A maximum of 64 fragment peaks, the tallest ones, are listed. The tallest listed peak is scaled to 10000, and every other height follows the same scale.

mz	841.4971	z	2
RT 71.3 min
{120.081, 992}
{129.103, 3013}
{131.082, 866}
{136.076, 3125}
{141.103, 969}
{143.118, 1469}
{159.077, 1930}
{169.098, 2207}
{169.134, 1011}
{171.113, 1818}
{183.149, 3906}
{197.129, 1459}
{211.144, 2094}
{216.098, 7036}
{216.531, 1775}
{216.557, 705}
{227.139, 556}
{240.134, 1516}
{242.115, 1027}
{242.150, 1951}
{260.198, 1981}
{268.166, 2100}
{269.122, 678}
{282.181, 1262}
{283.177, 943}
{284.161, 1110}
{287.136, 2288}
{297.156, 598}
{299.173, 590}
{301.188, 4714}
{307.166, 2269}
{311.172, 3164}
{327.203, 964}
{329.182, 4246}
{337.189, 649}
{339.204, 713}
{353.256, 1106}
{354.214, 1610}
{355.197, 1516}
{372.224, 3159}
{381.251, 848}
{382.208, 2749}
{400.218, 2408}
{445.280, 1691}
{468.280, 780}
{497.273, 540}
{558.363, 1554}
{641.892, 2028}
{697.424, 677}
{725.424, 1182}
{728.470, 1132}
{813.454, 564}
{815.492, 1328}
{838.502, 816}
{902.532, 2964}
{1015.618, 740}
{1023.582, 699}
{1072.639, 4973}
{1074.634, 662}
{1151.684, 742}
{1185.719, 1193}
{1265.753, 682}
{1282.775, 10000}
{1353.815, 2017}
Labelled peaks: 131.082 (a2), 141.103 (int. AP-CO), 143.118 (int. GI-CO), 159.077 (b2), 169.098 (int. AP), 171.113 (int. GI), 183.149 (int. PL-CO), 211.144 (int. PL), 216.098 (b3), 242.150 (int. AGI), 260.198 (y2), 268.166 (int. PLG), 282.181 (int. IAP), 299.173 (int. LGQ), 301.188 (a4), 311.172 (b4-H2O), 329.182 (b4), 339.204 (int. GIAP), 372.224 (a5), 381.251 (int. PLGL), 382.208 (b5-H2O), 400.218 (b5), 445.280 (y4), 468.280 (int. PLGLS), 497.273 (b6), 558.363 (y5), 641.892 (y13^2), 728.470 (y7), 902.532 (y9), 1015.618 (y10), 1072.639 (y11), 1185.719 (y12), 1265.753 (y13-NH3), 1282.775 (y13), 1353.815 (y14)
Best hit: SAGIAPLGLSSGLLGQKL
Estimated confidence: 99%
Mods: none
Precursor mass error: +1.3 ppm
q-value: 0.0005
Organism: Hermetia illucens
Residues the ladder does not order: S1-A2, G12-L13, G15-Q16, K17-L18

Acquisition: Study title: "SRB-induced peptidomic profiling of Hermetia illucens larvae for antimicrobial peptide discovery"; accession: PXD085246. The sample originates from Hermetia illucens. The sample: material: whole larvae; time: fifth-instar larvae, 24 h after challenge; treatment: untreated control; extract: 8 M urea lysate, ultrafiltration filtrate (peptides). Data were acquired on peptides that had not been treated with a protease. MS instrument: Q Exactive HF-X | fragmentation: HCD.